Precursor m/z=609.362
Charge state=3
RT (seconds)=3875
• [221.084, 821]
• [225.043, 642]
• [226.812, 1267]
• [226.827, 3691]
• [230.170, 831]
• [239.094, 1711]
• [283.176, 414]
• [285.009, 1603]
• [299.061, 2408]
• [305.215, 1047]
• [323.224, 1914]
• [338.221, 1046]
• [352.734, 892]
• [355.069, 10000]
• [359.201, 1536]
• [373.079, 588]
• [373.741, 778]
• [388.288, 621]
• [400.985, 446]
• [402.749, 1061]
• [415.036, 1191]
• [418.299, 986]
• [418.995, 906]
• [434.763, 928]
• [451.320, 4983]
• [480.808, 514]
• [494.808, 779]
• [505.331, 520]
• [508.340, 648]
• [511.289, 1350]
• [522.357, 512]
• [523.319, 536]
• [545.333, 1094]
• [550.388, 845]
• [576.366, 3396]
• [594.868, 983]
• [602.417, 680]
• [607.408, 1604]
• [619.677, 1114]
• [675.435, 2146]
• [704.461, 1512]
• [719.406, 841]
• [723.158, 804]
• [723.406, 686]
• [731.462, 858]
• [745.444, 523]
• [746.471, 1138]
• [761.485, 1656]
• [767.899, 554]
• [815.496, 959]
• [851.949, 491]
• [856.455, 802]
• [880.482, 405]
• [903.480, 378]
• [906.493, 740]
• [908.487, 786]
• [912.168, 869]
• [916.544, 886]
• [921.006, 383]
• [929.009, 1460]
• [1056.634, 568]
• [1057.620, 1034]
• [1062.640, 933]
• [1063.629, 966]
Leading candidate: [+304.2071]-SIAVASTMGPGVK[+304.2071], confident
Chemical formula: C68[13C]14H142N16[15N]4O23S; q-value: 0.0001; Order not shown by the fragments: S1-I2, S6-M8
Explained peaks:
y1 451.320
y2 550.388
y3 607.408
y4 704.461
y4^2 352.734
y5 761.485
b2 505.331
b3 576.366
b4 675.435
b5 746.471
b6-18 815.496
b7-18 916.544
whole tag 305.215

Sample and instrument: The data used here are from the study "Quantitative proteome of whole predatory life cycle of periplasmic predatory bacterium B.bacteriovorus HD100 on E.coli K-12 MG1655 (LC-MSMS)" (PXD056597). The biological source of the sample is Bdellovibrio bacteriovorus HD100. Experimental condition: strain: HD100 and K-12 MG1655; material: cell pellet; genotype: wild type; medium: Ca/HEPES buffer. Proteins were proteolysed with trypsin. Spectra were acquired on Orbitrap Fusion Lumos.